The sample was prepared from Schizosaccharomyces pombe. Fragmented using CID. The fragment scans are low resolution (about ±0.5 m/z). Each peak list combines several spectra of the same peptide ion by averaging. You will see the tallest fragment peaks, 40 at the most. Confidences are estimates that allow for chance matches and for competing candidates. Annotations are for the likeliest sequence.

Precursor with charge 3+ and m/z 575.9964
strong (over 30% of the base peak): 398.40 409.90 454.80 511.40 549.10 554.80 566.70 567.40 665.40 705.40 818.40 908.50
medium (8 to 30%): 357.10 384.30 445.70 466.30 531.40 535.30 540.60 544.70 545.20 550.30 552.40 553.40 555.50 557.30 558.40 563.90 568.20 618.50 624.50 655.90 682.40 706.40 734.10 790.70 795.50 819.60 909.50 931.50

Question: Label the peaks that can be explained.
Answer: {"y5": 531.40, "y7 +SS": 705.40, "y8 +I": 818.40, "y8^2": 409.90, "y9 +L": 931.50, "y9^2": 466.30, "b3 +DLK": 357.10, "b6 +PNN": 682.40, "b7 +L": 795.50, "b7^2": 398.40, "b8 +L": 908.50, "b8^2": 454.80, "b9^2 +I": 511.40, "b10^2 +S": 554.80, "b12^2 +SD": 655.90, "b14^2 +GV": 734.10, "b15^2 +L": 790.70, "b8-H2O^2": 445.70, "y7 13C": 706.40, "y8 13C": 819.60, "b8 13C": 909.50}

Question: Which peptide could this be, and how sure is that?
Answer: {"DLKPNNLLISSDGVLK": "99%"}

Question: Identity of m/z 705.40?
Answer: The ion observed at m/z 705.40 is y7. It represents the last 7 residues (SSDGVLK), charge 1+.

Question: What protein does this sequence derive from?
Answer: Serine/threonine-protein kinase crk1 (crk1, Q12126), residues 133 to 148.

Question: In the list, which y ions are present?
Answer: y5, y7, y8 and y9.